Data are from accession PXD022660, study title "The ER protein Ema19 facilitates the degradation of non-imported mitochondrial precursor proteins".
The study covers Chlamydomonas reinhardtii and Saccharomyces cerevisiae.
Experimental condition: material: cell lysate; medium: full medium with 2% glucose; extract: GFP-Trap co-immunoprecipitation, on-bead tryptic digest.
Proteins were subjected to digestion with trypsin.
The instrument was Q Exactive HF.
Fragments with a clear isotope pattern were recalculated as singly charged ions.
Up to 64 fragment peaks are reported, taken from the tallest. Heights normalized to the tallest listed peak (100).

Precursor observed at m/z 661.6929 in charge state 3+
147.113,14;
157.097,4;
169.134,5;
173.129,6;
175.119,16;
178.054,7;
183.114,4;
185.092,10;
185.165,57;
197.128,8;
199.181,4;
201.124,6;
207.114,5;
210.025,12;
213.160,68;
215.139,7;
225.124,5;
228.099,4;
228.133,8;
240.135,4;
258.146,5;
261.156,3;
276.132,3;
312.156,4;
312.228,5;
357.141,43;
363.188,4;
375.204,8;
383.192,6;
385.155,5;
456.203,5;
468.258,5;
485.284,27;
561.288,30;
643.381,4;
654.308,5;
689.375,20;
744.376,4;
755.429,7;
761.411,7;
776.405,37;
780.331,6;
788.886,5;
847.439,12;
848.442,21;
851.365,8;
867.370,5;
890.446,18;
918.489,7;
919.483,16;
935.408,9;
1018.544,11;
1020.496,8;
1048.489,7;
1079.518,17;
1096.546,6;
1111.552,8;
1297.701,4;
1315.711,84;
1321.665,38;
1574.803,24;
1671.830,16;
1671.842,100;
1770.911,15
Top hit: LVVPSGDPSLKESLPTSEK (confidence 99%)
Mods: none | Theoretical neutral mass: 1982.0572 Da | Precursor mass error: -0.2 ppm | Explained intensity: 57% | Source protein: Zinc finger protein FZF1 (FZF1, P32805) | Residues: 185-203 | Protein's organism: Saccharomyces cerevisiae | Neutral mass: 1982.057 Da
Peaks accounted for: 147.113: y1, 157.097: internal-PS-CO, 169.134: internal-VP-CO, 173.129: internal-SL-CO, 183.114: internal-SL-H2O, 185.092: internal-PS, 185.165: a2, 197.128: internal-VP, 201.124: internal-SL, 213.160: b2, 258.146: y2-H2O, 312.228: b3, 357.141: internal-PSGD, 363.188: y3, 561.288: y5, 744.376: y14 2+, 761.411: y7, 890.446: y8, 1018.544: y9, 1297.701: y12-H2O, 1315.711: y12, 1574.803: y15, 1671.842: y16, 1770.911: y17